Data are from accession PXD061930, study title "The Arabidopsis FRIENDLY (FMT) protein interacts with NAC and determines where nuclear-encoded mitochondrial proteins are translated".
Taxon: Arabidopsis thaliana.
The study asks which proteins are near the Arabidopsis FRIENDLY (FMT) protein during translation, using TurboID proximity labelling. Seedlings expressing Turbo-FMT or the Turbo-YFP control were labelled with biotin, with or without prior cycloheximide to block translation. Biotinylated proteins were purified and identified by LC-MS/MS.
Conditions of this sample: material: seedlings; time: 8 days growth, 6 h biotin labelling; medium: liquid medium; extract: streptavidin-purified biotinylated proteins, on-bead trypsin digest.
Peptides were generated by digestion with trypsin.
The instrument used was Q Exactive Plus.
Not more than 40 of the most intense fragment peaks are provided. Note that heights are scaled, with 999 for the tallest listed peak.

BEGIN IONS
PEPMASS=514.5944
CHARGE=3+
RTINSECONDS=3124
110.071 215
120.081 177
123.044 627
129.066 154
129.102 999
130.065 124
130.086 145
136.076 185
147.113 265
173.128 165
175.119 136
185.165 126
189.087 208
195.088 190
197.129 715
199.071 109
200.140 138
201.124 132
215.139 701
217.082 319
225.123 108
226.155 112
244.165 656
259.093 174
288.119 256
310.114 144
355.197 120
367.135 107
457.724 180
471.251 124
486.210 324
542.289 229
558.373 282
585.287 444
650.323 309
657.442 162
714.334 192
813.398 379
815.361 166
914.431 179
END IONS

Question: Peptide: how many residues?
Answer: 14 residues long.

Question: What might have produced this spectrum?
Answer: EISEAAKVEPDEPK (99%)

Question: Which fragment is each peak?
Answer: y1-18 at 129.10 | y1-17 at 130.09 | y1 at 147.11 | a2 at 215.14 | b2-18 at 225.12 | y2-18 at 226.16 | y2 at 244.17 | internal SEA at 288.12 | y3-18 at 355.20 | y8(2+) at 471.25 | y10(2+) at 542.29 | y5 at 585.29 | y12(2+) at 650.32 | y6 at 714.33 | y7 at 813.40

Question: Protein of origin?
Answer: Translocase of chloroplast 159, chloroplastic (TOC159, O81283), residues 533 to 546 (shared; other genes: 3).